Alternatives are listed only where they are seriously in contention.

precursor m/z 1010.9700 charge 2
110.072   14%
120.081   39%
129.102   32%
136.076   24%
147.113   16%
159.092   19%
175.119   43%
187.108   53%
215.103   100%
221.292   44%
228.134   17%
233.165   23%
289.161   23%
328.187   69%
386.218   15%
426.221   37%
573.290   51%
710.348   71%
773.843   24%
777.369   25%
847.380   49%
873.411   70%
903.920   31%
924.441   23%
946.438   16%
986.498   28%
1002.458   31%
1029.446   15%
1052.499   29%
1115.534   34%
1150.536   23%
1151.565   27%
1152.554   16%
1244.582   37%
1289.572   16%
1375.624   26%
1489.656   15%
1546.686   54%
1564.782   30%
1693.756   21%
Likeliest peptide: DVLFGNMEEIYHFHNR
Confidence: very strong, 99%
Mods: none
Monoisotopic mass: 2019.9261 Da
Explained intensity: 71%
Organism: Homo sapiens
Measured neutral mass: 2019.925 Da
Order not fixed by the main ion series: D1-V2
Ion assignments: y1 at 175.119 | y2 at 289.161 | y3 at 426.221 | y4 at 573.290 | y5 at 710.348 | y6 at 873.411 | y7 at 986.498 | y8 at 1115.534 | y9 at 1244.582 | y10 at 1375.624 | y11 at 1489.656 | y12 at 1546.686 | y12^2+ at 773.843 | y13 at 1693.756 | y13^2+ at 847.380 | y14^2+ at 903.920 | b2 at 215.103 | b3 at 328.187 | a2 at 187.108 | parent-17^2+ at 1002.458 | immonium H at 110.072 | immonium F at 120.081 | immonium Y at 136.076

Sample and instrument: Source species: Homo sapiens. Recorded for this sample: material: kidney tissue; method: LC-MS/MS, Q Exactive HF. Cleavage enzyme: trypsin. Spectra were acquired by HCD fragmentation.